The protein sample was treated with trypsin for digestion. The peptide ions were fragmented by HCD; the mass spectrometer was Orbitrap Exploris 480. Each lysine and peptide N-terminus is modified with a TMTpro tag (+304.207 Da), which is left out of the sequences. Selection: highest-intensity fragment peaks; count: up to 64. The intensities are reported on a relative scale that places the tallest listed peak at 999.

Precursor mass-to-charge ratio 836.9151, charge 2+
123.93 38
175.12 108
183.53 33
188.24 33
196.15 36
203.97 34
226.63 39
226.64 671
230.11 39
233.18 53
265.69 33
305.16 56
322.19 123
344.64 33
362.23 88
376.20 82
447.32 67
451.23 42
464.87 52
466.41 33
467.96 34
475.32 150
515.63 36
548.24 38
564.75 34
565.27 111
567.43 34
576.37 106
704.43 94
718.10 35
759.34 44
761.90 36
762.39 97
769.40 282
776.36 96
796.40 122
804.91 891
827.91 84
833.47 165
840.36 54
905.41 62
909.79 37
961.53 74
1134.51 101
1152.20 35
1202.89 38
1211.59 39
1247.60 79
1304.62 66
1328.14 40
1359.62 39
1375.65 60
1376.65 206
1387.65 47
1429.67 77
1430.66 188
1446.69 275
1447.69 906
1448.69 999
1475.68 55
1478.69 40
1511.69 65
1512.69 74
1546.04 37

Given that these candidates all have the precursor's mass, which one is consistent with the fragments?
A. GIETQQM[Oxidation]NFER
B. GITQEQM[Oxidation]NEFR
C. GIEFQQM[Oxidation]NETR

GITQEQM[Oxidation]NEFR, choice B. Number of matched b and y ions: 8 for A, 11 for B and 3 for C.

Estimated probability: 99%
Fragment assignments: y1 = 175.12, y2 = 322.19, y3 = 451.23, y4 = 565.27, y6 = 840.36, b1 = 362.23, b2 = 475.32, b3 = 576.37, b4 = 704.43, b5 = 833.47, b6 = 961.53, y2-NH3 = 305.16, y4-NH3 = 548.24, y6-CH4SO = 776.36, y7-CH4SO = 905.41, y9-CH4SO = 1134.51, y10-CH4SO = 1247.60, a2 = 447.32, prec-CH4SO(2+) = 804.91, prec-H2O(2+) = 827.91